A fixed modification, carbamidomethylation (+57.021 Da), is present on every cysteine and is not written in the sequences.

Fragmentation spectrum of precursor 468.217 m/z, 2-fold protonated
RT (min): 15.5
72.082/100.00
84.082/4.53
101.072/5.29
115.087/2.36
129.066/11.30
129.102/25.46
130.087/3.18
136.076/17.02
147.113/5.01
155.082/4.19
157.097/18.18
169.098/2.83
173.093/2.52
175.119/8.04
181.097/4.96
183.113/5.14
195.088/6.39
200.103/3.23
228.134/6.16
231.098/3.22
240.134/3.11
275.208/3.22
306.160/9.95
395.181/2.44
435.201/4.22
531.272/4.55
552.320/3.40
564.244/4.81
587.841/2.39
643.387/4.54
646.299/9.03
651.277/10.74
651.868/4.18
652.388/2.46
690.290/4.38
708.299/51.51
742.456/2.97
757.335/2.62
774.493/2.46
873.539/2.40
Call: AGVGSEEMR
Probability correct: 99%
PTMs: none
Calculated monoisotopic mass: 934.4178 Da
Intensity explained: 70%
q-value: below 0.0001
From protein: Uncharacterized protein (FRAAL5893, Q0RDF1)
Taxon: Frankia alni
Precursor neutral mass: 934.419 Da
Residues the ladder does not order: A1-G2
Interpreted peaks: {"72.08": "imm. V", "101.07": "a2", "129.07": "b2", "129.10": "internal-GV-CO", "157.10": "internal-GV", "175.12": "y1", "228.13": "b3", "306.16": "y2", "395.18": "y7-H2O^2", "435.20": "y3", "564.24": "y4", "651.28": "y5", "690.29": "y6-H2O", "708.30": "y6"}

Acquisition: Biological source: Frankia alni ACN14a. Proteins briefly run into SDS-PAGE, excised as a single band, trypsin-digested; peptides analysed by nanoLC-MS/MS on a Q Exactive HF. Experimental condition: strain: ACN14a. Cleavage enzyme: trypsin.